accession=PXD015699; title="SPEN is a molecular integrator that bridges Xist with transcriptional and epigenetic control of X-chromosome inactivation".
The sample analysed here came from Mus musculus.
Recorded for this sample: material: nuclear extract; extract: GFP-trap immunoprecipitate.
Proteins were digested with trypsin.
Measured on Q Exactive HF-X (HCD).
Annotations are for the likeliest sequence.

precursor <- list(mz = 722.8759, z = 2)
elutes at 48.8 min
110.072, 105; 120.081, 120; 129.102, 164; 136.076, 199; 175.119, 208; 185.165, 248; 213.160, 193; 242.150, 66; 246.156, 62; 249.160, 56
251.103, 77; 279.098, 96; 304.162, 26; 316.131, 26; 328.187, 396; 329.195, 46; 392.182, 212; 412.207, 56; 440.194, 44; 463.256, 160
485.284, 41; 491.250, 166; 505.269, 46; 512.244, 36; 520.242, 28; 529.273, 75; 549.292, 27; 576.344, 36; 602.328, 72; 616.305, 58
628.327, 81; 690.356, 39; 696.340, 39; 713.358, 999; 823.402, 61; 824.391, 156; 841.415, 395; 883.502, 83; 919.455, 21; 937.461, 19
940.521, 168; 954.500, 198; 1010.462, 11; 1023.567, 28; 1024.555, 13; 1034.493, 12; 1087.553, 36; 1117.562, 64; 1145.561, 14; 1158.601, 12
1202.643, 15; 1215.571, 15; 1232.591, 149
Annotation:
y1 +R: 175.119
y2 +E: 304.162
y4 +PQ: 529.273
y5 +S: 616.305
y6 +P: 713.358
y7 +Q: 841.415
y8 +I: 954.500
y9 +Y: 1117.562
y10 +D: 1232.591
b2 +VL: 213.160
b3 +D: 328.187
b4 +Y: 491.250
y4-NH3: 512.244
y7-H2O: 823.402
y7-NH3: 824.391
y7-H2O^2: 412.207
y10-NH3: 1215.571
a2: 185.165
a4: 463.256
int(IQ): 242.150
int(DY-CO): 251.103
int(DY): 279.098
int(LDY): 392.182
int(LDYI): 505.269
int(DYIQ): 520.242
Imm-Y: 136.076
Peptide call: VLDYIQPSPQER
Confidence: 0.99
Chemical formula: C64H101N17O21; Share of listed intensity explained: 76%; Bond coverage: 9 of 11; Source protein: RNA binding motif protein 6 (Rbm6, S4R1W5); Organism: Mus musculus; Residues whose order the peaks leave open: V1-L2, P9-Q10
Likely also present: MGPAM(+15.99)GPALGAGIER, charge 2, m/z 722.36; its peaks: y6 602.328, y9 883.502, y10 940.521, y11 1087.553, y12 1158.601